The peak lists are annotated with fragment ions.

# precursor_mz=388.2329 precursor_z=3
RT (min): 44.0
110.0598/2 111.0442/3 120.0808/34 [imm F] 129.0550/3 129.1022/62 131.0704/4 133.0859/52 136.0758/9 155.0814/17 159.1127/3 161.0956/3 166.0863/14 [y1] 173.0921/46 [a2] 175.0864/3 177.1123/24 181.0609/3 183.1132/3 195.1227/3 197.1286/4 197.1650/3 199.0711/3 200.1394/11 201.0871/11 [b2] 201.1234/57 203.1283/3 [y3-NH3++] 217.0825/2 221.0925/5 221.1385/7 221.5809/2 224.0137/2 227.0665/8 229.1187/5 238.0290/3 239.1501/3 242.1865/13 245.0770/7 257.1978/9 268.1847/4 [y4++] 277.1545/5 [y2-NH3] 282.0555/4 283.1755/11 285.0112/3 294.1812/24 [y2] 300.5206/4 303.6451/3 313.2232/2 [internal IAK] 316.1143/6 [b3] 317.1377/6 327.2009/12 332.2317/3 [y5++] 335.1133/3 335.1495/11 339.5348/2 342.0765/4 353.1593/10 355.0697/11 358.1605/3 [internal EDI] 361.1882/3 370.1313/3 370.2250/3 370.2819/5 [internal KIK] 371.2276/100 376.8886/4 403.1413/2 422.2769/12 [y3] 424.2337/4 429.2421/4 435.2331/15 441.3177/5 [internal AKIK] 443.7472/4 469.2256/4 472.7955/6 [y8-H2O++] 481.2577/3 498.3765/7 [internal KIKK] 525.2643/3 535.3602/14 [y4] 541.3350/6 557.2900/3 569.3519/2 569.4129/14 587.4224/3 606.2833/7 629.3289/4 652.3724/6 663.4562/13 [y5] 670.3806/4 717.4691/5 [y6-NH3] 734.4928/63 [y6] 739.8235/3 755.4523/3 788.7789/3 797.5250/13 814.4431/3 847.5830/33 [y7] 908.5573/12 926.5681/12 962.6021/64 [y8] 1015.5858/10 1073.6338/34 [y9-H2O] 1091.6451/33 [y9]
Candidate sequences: {"AEDIAKIKKF": 0.99}
Modified residues: none
Formula: C54H91N13O15
Precursor error: +1.0 ppm
Explained intensity: 40%
Cleavages seen: 9 of 9
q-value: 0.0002
Source protein: DNA replication licensing factor MCM3 (MCM3, P25205)
Position in protein: 278-287
Protein's organism: Homo sapiens
Precursor neutral mass: 1161.677 Da
Residues the ladder does not order: none

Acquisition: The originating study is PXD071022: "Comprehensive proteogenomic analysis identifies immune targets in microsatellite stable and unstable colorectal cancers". Source organism: Homo sapiens. The sample: material: primary tumor tissue (colon); clinical group: colorectal signet ring cell carcinoma; extract: HLA class I peptides (W6/32 immunoprecipitation). The samples were not digested with a protease. Spectra from Orbitrap Ascend.